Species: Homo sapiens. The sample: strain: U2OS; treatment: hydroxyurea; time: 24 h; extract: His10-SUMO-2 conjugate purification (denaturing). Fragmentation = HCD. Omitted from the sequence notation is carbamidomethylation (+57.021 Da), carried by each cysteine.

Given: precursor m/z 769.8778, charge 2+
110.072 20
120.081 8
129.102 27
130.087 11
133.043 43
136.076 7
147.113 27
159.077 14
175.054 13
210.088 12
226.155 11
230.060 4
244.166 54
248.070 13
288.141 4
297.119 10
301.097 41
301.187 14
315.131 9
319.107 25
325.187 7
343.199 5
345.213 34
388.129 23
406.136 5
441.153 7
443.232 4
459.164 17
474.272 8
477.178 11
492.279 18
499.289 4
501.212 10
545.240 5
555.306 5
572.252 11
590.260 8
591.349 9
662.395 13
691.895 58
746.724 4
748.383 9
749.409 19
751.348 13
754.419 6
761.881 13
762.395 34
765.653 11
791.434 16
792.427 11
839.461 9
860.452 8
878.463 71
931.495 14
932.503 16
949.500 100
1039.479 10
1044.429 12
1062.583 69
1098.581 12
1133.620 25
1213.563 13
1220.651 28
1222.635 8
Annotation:
mz,ion
120.081,imm(F)
129.102,y(1)-H2O
130.087,y(1)-NH3
133.043,imm(C(cam))
147.113,y(1)
159.077,b(2)
226.155,y(2)-H2O
230.060,SC-H2O internal
244.166,y(2)
248.070,SC internal
301.097,b(3)-H2O
319.107,b(3)
343.199,SALA internal
345.213,y(3)
388.129,b(4)-H2O
406.136,b(4)
459.164,b(5)-H2O
474.272,y(4)-H2O
477.178,b(5)
492.279,y(4)
572.252,b(6)-H2O
590.260,b(6)
591.349,y(5)
791.434,y(7)
860.452,y(8)-H2O
878.463,y(8)
931.495,y(9)-H2O
932.503,y(9)-H2O iso1
949.500,y(9)
1062.583,y(10)
1133.620,y(11)
1220.651,y(12)
Best match: ASCSALASEAVFTPK, probability 99%
Molecular formula: C66H107N17O23S; Error: -2.3 ppm; Explained intensity: 67%; Cleavages seen: 12 of 14; Precursor neutral mass: 1537.741 Da